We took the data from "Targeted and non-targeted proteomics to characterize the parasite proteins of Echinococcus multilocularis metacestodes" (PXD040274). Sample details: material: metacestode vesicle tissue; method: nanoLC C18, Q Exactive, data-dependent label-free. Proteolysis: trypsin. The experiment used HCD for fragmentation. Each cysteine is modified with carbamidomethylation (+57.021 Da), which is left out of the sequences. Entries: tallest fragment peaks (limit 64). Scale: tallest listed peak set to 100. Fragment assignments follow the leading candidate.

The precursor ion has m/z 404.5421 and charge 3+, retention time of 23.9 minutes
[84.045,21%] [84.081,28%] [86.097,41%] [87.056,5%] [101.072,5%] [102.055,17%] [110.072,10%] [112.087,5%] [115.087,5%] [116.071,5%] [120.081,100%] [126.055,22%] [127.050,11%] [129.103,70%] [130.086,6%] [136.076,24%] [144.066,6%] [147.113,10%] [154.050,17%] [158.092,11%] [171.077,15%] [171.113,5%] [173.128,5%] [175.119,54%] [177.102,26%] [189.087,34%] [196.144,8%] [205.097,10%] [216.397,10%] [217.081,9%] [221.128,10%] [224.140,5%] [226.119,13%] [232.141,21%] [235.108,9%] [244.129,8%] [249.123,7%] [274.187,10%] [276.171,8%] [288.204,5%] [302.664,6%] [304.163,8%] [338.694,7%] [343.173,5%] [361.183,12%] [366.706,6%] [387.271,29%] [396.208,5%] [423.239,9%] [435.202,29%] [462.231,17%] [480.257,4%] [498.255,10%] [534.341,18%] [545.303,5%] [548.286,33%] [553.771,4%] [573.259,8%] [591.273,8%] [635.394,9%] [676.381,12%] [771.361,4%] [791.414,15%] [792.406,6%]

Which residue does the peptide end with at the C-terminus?
R (arginine).

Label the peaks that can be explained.
175.119 is y1, 232.141 is y2, 361.183 is y3, 462.231 is y4, 591.273 is y5, 276.171 is b2, 423.239 is b3, 158.092 is y1-NH3, 343.173 is y3-H2O, 573.259 is y5-H2O, 771.361 is y7-H2O, 302.664 is b5-NH3(2+), 84.045 is immonium E-H2O, 84.081 is immonium K-NH3, 102.055 is immonium E, 112.087 is immonium R-NH3, 120.081 is immonium F

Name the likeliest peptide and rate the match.
1) FKFPTETEGR, probability 99%
Probable co-eluting peptide: SEGFDKIMER [z=3] - 217.081 is b2, 304.163 is y2, 435.202 is y3, 548.286 is y4, 676.381 is y5, 791.414 is y6